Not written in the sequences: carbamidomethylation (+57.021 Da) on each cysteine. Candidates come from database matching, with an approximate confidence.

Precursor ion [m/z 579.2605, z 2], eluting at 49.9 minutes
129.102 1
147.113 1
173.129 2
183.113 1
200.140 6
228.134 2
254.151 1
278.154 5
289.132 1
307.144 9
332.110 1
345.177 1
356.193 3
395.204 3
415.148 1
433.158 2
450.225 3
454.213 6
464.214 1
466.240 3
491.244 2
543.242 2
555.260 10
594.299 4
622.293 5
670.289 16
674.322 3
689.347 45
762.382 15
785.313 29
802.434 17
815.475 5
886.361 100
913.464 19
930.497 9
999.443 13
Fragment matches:
  129.102 y1-H2O
  147.113 y1
  254.151 b3-H2O
  289.132 y2-H2O
  307.144 y2
  332.110 int. TDD
  433.158 int. TDDT
  454.213 y3
  555.260 y4
  670.289 y5
  785.313 y6
  886.361 y7
  999.443 y8
Sequences that fit:
#1 ASITDDTFCK [confident, 99%]
Chemical formula: C48H76N12O19S
Theoretical neutral mass: 1156.5070 Da
Precursor error: -0.5 ppm
Explained intensity: 55%
Cleavages seen: 8 of 9
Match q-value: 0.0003
Source protein: Mimecan (OGN, P20774)
Protein positions: 247-256
Peptide ends: one end was not made by the enzyme
Stretches of unproven order: A1-S2

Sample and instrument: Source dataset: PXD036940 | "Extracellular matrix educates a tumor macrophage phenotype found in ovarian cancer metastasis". Species of origin: Homo sapiens. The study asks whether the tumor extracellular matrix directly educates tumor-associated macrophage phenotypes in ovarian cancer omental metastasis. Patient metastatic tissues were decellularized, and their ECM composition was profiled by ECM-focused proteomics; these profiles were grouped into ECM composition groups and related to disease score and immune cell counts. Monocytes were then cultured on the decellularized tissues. Protease used: trypsin. Spectrometer: Q Exactive.